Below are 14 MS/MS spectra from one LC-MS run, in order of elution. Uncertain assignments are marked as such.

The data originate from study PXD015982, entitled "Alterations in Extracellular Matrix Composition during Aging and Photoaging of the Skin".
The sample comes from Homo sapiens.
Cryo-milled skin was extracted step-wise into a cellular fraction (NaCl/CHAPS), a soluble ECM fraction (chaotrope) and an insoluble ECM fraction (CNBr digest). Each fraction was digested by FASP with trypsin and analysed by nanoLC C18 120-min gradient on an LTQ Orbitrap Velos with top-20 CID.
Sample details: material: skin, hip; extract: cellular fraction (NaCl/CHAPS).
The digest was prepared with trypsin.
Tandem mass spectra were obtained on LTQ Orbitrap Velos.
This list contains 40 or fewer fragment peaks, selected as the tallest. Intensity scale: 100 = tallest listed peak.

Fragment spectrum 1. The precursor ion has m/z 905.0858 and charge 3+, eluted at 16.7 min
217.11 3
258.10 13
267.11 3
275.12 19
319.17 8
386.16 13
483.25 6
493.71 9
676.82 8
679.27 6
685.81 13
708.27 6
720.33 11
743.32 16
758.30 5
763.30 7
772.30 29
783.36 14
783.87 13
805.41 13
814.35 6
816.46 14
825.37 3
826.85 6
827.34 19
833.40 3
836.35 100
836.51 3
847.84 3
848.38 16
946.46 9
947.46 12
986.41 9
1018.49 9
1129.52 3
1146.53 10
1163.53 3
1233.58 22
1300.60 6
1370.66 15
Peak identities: 319.17: y3+; 720.33: y7+; 848.38: y8+; 947.46: y9+; 1018.49: y10+; 275.12: b2+; 986.41: b9+; 493.71: b9++; 783.87: b14++; 1129.52: y11-H2O+; 1146.53: y22-H2O++; 386.16: b3-H2O+
ID: HHEASTHADISRHSQ[Deamidated]AVQGQSEGSR
Estimated confidence: weak
Close rivals: HHEASTHADISRHSQAVQGQSEGSR with an M+1 precursor - very weak

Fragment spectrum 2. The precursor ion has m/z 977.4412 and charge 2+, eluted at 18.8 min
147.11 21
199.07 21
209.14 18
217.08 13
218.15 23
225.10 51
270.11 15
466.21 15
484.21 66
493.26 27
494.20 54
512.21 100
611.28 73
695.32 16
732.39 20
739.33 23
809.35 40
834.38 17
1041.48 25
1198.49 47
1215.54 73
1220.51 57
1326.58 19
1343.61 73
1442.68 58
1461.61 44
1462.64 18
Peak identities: 147.11: y1+; 218.15: y2+; 493.26: y5+; 1041.48: y10+; 1215.54: y12+; 1343.61: y13+; 1442.68: y14+; 217.08: b2+; 512.21: b5+; 611.28: b6+; 739.33: b7+; 1461.61: b14+; 1326.58: y13-NH3+; 199.07: b2-H2O+; 270.11: b3-H2O+; 494.20: b5-H2O+; 809.35: b8-NH3+; 484.21: a5+; 225.10: internal-SH
ID: DTASHVQSSPVQSDSSTAK with a sodium ion in place of a proton (+21.982 Da) (unlocalised)
Estimated confidence: weak

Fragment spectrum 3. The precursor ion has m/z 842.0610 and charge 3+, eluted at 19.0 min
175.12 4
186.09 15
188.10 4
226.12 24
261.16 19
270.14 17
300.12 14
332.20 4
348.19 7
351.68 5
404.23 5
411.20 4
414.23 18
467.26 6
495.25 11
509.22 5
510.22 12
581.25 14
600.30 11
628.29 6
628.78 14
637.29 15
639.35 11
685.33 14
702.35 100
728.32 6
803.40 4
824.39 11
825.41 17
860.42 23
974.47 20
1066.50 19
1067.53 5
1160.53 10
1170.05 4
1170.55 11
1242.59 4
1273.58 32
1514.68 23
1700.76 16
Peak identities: nothing assigned
ID: no confident match

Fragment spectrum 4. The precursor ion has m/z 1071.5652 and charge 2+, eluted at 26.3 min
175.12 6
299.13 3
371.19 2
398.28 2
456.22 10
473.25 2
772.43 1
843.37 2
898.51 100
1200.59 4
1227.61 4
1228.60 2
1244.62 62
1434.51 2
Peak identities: nothing assigned
ID: unknown

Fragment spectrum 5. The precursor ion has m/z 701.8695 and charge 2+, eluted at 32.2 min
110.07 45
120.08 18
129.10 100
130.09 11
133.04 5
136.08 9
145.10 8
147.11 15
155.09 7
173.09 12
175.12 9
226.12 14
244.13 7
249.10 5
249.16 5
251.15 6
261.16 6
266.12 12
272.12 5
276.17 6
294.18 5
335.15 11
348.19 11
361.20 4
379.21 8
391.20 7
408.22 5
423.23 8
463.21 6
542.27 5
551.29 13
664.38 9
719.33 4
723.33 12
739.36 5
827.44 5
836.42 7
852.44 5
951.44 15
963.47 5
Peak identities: 147.11: y1+; 261.16: y2+; 348.19: y3+; 463.21: y4+; 739.36: y6+; 852.44: y7+; 173.09: b2+; 423.23: b4+; 551.29: b5+; 664.38: b6+; 827.44: b7+; 129.10: y1-H2O+; 130.09: y1-NH3+; 244.13: y2-NH3+; 963.47: y8-NH3+; 145.10: a2+; 379.21: internal-IHQ; 542.27: internal-HQLY; 110.07: imm. H; 136.08: imm. Y
ID: TAIHQLYLDSNK
Estimated confidence: very strong
Theoretical neutral mass: 1401.7252 Da
Precursor mass error: -0.6 ppm
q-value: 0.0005
Stretches of unproven order: T1-A2, I3-H4

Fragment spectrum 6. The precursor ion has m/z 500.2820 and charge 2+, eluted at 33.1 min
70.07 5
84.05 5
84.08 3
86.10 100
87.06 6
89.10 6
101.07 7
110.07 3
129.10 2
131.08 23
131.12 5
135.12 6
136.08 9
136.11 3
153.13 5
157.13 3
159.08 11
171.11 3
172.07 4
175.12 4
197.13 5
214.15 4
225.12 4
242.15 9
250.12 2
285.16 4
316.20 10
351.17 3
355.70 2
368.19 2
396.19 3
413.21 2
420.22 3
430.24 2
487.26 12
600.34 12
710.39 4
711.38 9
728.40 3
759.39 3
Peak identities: 153.13: y1+; 316.20: y2+; 430.24: y3+; 487.26: y4+; 600.34: y5+; 728.40: y6+; 159.08: b2+; 135.12: y1-H2O+; 136.11: y1-NH3+; 413.21: y3-NH3+; 711.38: y6-NH3+; 131.08: a2+; 171.11: internal-LG; 172.07: internal-GN; 214.15: internal-IQ-CO; 242.15: internal-IQ; 285.16: internal-LGN; 84.05: imm. Q-NH3; 86.10: imm. L/I; 87.06: imm. N; 101.07: imm. Q; 136.08: imm. Y
ID: SAIQLGNYK[Label:13C(6)]
Estimated confidence: very strong
Theoretical neutral mass: 998.5492 Da
Precursor mass error: +0.2 ppm
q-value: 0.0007
Stretches of unproven order: S1-A2

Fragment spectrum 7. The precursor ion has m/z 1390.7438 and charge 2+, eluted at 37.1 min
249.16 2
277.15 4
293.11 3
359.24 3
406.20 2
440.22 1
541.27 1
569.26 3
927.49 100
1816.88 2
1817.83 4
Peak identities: nothing assigned
ID: not identified

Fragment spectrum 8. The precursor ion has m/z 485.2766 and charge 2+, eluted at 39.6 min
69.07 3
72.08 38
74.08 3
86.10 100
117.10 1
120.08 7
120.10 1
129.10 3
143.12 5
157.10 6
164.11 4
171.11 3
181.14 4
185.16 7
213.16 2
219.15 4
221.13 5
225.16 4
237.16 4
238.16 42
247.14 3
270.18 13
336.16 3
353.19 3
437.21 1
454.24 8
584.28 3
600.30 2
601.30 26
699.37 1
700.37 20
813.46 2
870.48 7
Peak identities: 181.14: y1+; 238.16: y2+; 353.19: y3+; 454.24: y4+; 601.30: y5+; 700.37: y6+; 813.46: y7+; 870.48: y8+; 157.10: b2+; 270.18: b3+; 164.11: y1-NH3+; 221.13: y2-NH3+; 336.16: y3-NH3+; 437.21: y4-NH3+; 584.28: y5-NH3+; 129.10: a2+; 143.12: internal-GI-CO; 171.11: internal-GI; 185.16: internal-IV-CO; 213.16: internal-IV; 219.15: internal-VF-CO; 247.14: internal-VF; 72.08: imm. V; 86.10: imm. L/I; 120.08: imm. F
ID: VGIVFTDGR[Label:13C(6)]
Estimated confidence: weak
Close rivals: VGLVFTDGR[Label:13C(6)] - weak

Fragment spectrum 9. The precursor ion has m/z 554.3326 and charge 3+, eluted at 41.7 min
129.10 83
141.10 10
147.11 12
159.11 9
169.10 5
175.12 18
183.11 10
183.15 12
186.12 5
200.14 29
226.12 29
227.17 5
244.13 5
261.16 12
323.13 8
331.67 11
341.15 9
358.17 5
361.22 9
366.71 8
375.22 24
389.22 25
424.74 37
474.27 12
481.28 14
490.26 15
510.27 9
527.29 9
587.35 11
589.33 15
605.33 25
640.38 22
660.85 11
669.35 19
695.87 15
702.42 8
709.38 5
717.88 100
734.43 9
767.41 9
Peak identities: 147.11: y1+; 261.16: y2+; 474.27: y4+; 587.35: y5+; 527.29: b4+; 640.38: b5+; 389.22: b6++; 424.74: b7++; 481.28: b8++; 129.10: y1-H2O+; 244.13: y2-NH3+; 358.17: y3-NH3+; 510.27: b4-NH3+; 200.14: a2+
ID: NLK[Carbamidomethyl]NLHALILVNNK
Estimated confidence: weak
Close rivals: [Carbamidomethyl]-NLKNLHALILVNNK - very weak

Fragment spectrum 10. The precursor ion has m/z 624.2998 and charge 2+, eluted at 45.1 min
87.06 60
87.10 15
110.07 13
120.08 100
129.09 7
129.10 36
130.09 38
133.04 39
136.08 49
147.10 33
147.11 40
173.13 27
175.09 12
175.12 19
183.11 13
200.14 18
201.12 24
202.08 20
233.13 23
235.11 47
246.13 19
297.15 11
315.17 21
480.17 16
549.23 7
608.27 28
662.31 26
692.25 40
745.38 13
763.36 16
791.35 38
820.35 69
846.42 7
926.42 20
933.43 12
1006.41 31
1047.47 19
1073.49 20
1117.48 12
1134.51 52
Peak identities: 147.11: y1+; 608.27: y4+; 820.35: y6+; 933.43: y7+; 1047.47: y8+; 1134.51: y9+; 201.12: b2+; 315.17: b3+; 791.35: b7+; 129.10: y1-H2O+; 130.09: y1-NH3+; 1117.48: y9-NH3+; 183.11: b2-H2O+; 297.15: b3-H2O+; 173.13: a2+; 763.36: a7+; 202.08: internal-SN; 87.06: imm. N; 120.08: imm. F; 136.08: imm. Y
ID: ISNIPDEYFK + a sodium ion in place of a proton (+21.982 Da) (site open)
Estimated confidence: strong

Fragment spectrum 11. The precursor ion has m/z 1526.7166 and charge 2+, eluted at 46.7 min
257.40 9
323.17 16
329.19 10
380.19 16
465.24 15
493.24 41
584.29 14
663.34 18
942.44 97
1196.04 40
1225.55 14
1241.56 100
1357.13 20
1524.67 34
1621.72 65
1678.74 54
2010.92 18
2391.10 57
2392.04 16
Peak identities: 329.19: y3+; 942.44: y10+; 1241.56: y13+; 1524.67: y16+; 1621.72: y17+; 1678.74: y18+; 663.34: b8+; 323.17: b4-H2O+; 380.19: internal-PGPQ; 493.24: internal-P[Oxidation]GPPGA
ID: GLP[Oxidation]GPPGAPGPQGFQGPPGEP[Oxidation]GEP[Oxidation]GASGPMGPR
Estimated confidence: very weak

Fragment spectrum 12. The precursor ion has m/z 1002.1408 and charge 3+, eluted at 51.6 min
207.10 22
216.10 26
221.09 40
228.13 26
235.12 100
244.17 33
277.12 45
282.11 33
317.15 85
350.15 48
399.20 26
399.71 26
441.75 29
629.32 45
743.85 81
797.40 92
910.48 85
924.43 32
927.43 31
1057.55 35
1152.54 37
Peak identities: 207.10: y2+; 221.09: b2+; 797.40: b7+; 399.20: b7++; 910.48: b8+; 1057.55: b9+; 629.32: b11++; 743.85: b13++; 317.15: y3-H2O+; 216.10: internal-NT; 228.13: internal-QV; 235.12: internal-PH; 277.12: internal-FE; 350.15: internal-PHD
ID: YGVKPHDIFEANDLFENTNHTQVQST
Estimated confidence: strong
Theoretical neutral mass: 3003.3999 Da
Precursor mass error: +0.2 ppm
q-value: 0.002
Stretches of unproven order: Y1-G2, V3-D7, E10-A11, N12-D13, L14-Q24, S25-T26

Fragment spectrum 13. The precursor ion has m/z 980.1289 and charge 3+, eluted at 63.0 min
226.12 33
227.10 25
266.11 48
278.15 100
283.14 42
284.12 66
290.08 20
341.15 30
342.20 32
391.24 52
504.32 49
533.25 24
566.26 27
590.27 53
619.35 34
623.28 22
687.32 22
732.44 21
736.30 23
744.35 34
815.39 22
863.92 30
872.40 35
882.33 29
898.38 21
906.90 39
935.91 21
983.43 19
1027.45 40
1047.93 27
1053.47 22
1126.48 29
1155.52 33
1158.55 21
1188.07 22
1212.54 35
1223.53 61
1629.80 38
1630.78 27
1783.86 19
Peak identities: 278.15: y2+; 391.24: y3+; 504.32: y4+; 619.35: y5+; 732.44: y6+; 1629.80: y14+; 815.39: y14++; 863.92: y15++; 1783.86: y16+; 1158.55: y21++; 284.12: b3+; 341.15: b4+; 566.26: b6+; 623.28: b7+; 1027.45: b11+; 1155.52: b12+; 1212.54: b13+; 266.11: b3-H2O+; 226.12: internal-PQ; 227.10: internal-PE; 283.14: internal-GPQ; 290.08: internal-EC[Carbamidomethyl]; 342.20: internal-ILD; 533.25: internal-PP[Oxidation]GHQ; 590.27: internal-PP[Oxidation]GHQG
ID: GPEGPQGPP[Oxidation]GHQGPPGPDEC[Carbamidomethyl]EILDIIMK
Estimated confidence: very weak

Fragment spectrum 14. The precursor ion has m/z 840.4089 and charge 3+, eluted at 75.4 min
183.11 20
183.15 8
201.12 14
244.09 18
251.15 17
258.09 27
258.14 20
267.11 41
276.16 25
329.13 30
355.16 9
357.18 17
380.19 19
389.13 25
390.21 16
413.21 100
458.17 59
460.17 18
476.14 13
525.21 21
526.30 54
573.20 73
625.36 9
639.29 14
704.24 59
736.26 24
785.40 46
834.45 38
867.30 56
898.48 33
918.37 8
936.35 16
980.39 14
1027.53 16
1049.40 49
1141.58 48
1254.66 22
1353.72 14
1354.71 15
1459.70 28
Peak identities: 276.16: y2+; 413.21: y3+; 526.30: y4+; 625.36: y5+; 785.40: y6+; 898.48: y7+; 1027.53: y8+; 1141.58: y9+; 1254.66: y10+; 1353.72: y11+; 389.13: b3+; 460.17: b4+; 704.24: b6+; 867.30: b7+; 980.39: b8+; 258.14: y2-H2O+; 1049.40: b9-H2O+; 183.11: internal-LS-H2O; 201.12: internal-LS; 244.09: internal-NQ[Deamidated]; 251.15: internal-LH; 258.09: internal-PC[Carbamidomethyl]; 267.11: internal-HE; 329.13: internal-PC[Carbamidomethyl]A; 357.18: internal-LNQ[Deamidated]; 380.19: internal-LHE; 458.17: internal-PC[Carbamidomethyl]AE; 476.14: internal-C[Carbamidomethyl]AED; 573.20: internal-PC[Carbamidomethyl]AED; 736.26: internal-PC[Carbamidomethyl]AEDY
ID: MPC[Carbamidomethyl]AEDYLSVVLNQ[Deamidated]LC[Carbamidomethyl]VLHEK
Estimated confidence: moderate
Close rivals: MPC[Carbamidomethyl]AEDYLSVVLN[Deamidated]QLC[Carbamidomethyl]VLHEK - very weak